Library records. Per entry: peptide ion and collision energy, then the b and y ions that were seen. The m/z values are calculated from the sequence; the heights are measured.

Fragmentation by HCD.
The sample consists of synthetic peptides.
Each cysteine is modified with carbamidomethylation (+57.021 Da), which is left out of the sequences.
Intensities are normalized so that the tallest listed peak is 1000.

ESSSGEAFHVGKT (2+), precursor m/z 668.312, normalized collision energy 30
120.066 | 200 [y1] / 217.082 | 390 [b2] / 248.160 | 210 [y2] / 305.182 | 1000 [y3]
404.250 | 580 [y4] / 448.167 | 60 [b5] / 473.243 | 230 [y9++] / 516.759 | 300 [y10++]
541.309 | 710 [y5] / 560.275 | 620 [y11++] / 603.791 | 390 [y12++] / 608.783 | 150 [b12++]
648.247 | 60 [b7] / 688.378 | 460 [y6] / 759.415 | 670 [y7] / 888.457 | 310 [y8]
932.374 | 200 [b9] / 945.479 | 880 [y9] / 1031.443 | 260 [b10] / 1032.511 | 670 [y10]
1119.543 | 850 [y11] / 1206.575 | 90 [y12]

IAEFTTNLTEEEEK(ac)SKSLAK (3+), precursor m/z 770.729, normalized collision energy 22
147.113 | 10 [y1] / 185.128 | 460 [b2] / 314.171 | 200 [b3] / 461.239 | 70 [b4]
562.287 | 30 [b5] / 660.338 | 20 [y11++] / 710.862 | 100 [y12++] / 767.404 | 70 [y13++]
824.425 | 140 [y14++] / 874.949 | 350 [y15++] / 925.473 | 570 [y16++] / 990.476 | 30 [b17++]
999.007 | 710 [y17++] / 1063.529 | 1000 [y18++] / 1099.047 | 480 [y19++] / 1420.717 | 10 [y12]

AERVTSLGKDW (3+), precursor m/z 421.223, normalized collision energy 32
179.098 | 30 [b3++] / 201.087 | 50 [b2] / 205.097 | 150 [y1] / 279.156 | 60 [b5++]
309.666 | 40 [y5++] / 320.124 | 290 [y2] / 322.672 | 20 [b6++] / 357.188 | 320 [b3]
448.219 | 170 [y3] / 456.257 | 190 [b4] / 505.241 | 1000 [y4] / 531.291 | 60 [y9++]
557.304 | 220 [b5] / 595.812 | 60 [y10++] / 618.325 | 190 [y5] / 644.336 | 690 [b6]
705.357 | 150 [y6] / 757.420 | 20 [b7] / 806.404 | 10 [y7] / 814.442 | 30 [b8]

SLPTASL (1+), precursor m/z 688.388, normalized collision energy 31
132.102 | 20 [y1] / 201.123 | 50 [b2] / 219.134 | 70 [y2] / 290.171 | 90 [y3]
298.176 | 30 [b3] / 391.219 | 30 [y4] / 399.224 | 40 [b4] / 470.261 | 340 [b5]
488.271 | 1000 [y5] / 557.293 | 50 [b6]

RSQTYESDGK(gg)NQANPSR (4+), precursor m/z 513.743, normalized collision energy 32
175.119 | 80 [y1] / 180.106 | 30 [y3++] / 237.127 | 70 [y4++] / 244.140 | 50 [b2]
262.151 | 20 [y2] / 359.204 | 690 [y3] / 372.199 | 110 [b3] / 473.247 | 1000 [y4]
484.209 | 30 [b8++] / 543.276 | 60 [y9++] / 544.284 | 220 [y5] / 600.789 | 30 [y10++]
633.789 | 30 [b10++] / 636.310 | 320 [b5] / 644.305 | 120 [y11++] / 672.342 | 80 [y6]
690.811 | 40 [b11++] / 708.827 | 40 [y12++] / 765.353 | 160 [b6] / 786.385 | 170 [y7]
967.412 | 30 [b8] / 1024.433 | 20 [b9]

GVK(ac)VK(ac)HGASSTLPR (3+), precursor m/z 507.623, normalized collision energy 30
157.097 | 100 [b2] / 175.119 | 10 [y1] / 272.172 | 70 [y2] / 327.203 | 120 [b3]
367.221 | 10 [b6++] / 385.256 | 30 [y3] / 395.732 | 10 [b7++] / 426.271 | 10 [b4]
431.251 | 10 [b8++] / 463.246 | 220 [y9++] / 486.303 | 70 [y4] / 548.299 | 260 [y10++]
573.336 | 90 [y5] / 597.833 | 270 [y11++] / 660.367 | 160 [y6] / 673.875 | 50 [b13++]
682.886 | 1000 [y12++] / 731.405 | 50 [y7] / 732.420 | 10 [y13++] / 788.426 | 200 [y8]
861.494 | 10 [b8] / 925.485 | 120 [y9] / 1095.591 | 30 [y10]

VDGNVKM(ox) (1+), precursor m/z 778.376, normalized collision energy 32
166.053 | 100 [y1] / 215.103 | 160 [b2] / 272.124 | 70 [b3] / 294.148 | 1000 [y2]
386.167 | 1000 [b4] / 393.217 | 240 [y3] / 485.235 | 490 [b5] / 564.281 | 180 [y5]
613.330 | 70 [b6] / 679.308 | 70 [y6]

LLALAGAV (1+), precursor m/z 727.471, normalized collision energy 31
118.086 | 30 [y1] / 189.123 | 60 [y2] / 227.175 | 310 [b2] / 246.145 | 60 [y3]
298.213 | 1000 [b3] / 317.182 | 110 [y4] / 411.297 | 170 [b4] / 430.266 | 90 [y5]
482.334 | 80 [b5] / 501.303 | 40 [y6] / 539.355 | 100 [b6] / 610.392 | 90 [b7]
614.387 | 10 [y7]

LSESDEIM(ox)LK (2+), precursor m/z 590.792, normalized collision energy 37
147.113 | 340 [y1] / 201.123 | 570 [b2] / 260.197 | 380 [y2] / 330.166 | 50 [b3]
407.232 | 1000 [y3] / 417.198 | 80 [b4] / 520.316 | 500 [y4] / 649.359 | 420 [y5]
661.268 | 90 [b6] / 764.386 | 330 [y6] / 774.352 | 10 [b7] / 851.418 | 790 [y7]
980.461 | 380 [y8] / 1067.493 | 560 [y9]

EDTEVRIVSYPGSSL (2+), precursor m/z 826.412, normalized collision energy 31
132.102 | 60 [y1] / 219.134 | 150 [y2] / 245.077 | 20 [b2] / 306.166 | 50 [y3]
363.187 | 20 [y4] / 460.240 | 1000 [y5] / 623.304 | 80 [y6] / 730.337 | 50 [b6]
809.404 | 20 [y8] / 843.421 | 40 [b7] / 942.489 | 170 [b8] / 1029.521 | 150 [b9]
1078.589 | 50 [y10] / 1177.658 | 20 [y11] / 1192.584 | 650 [b10] / 1346.659 | 70 [b12]
1433.691 | 40 [b13]

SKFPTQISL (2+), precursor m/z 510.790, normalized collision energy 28
132.102 | 320 [y1] / 216.134 | 450 [b2] / 219.134 | 1000 [y2] / 332.218 | 90 [y3]
345.184 | 180 [b6++] / 363.203 | 240 [b3] / 401.727 | 80 [b7++] / 445.243 | 130 [b8++]
460.255 | 50 [b4] / 561.303 | 70 [b5] / 658.377 | 150 [y6] / 689.362 | 450 [b6]
802.446 | 480 [b7] / 805.445 | 330 [y7] / 889.478 | 150 [b8] / 933.540 | 10 [y8]

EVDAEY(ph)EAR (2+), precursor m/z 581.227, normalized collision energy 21
175.119 | 110 [y1] / 229.118 | 310 [b2] / 246.156 | 110 [y2] / 344.145 | 80 [b3]
374.139 | 80 [y5++] / 375.199 | 180 [y3] / 409.658 | 440 [y6++] / 415.182 | 50 [b4]
467.171 | 810 [y7++] / 516.705 | 80 [y8++] / 544.225 | 50 [b5] / 618.228 | 890 [y4]
747.271 | 770 [y5] / 818.308 | 360 [y6] / 916.297 | 20 [b7] / 933.335 | 1000 [y7]
987.334 | 20 [b8]

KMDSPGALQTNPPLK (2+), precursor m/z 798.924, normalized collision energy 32
147.113 | 150 [y1] / 260.143 | 60 [b2] / 357.250 | 160 [y3] / 375.170 | 130 [b3]
454.302 | 1000 [y4] / 462.202 | 230 [b4] / 568.345 | 180 [y5] / 620.803 | 50 [b12++]
669.393 | 140 [y6] / 687.313 | 80 [b7] / 797.452 | 100 [y7] / 910.536 | 130 [y8]
928.456 | 80 [b9] / 1038.594 | 120 [y10] / 1135.647 | 580 [y11] / 1143.546 | 320 [b11]
1222.679 | 210 [y12] / 1337.706 | 210 [y13] / 1468.746 | 140 [y14]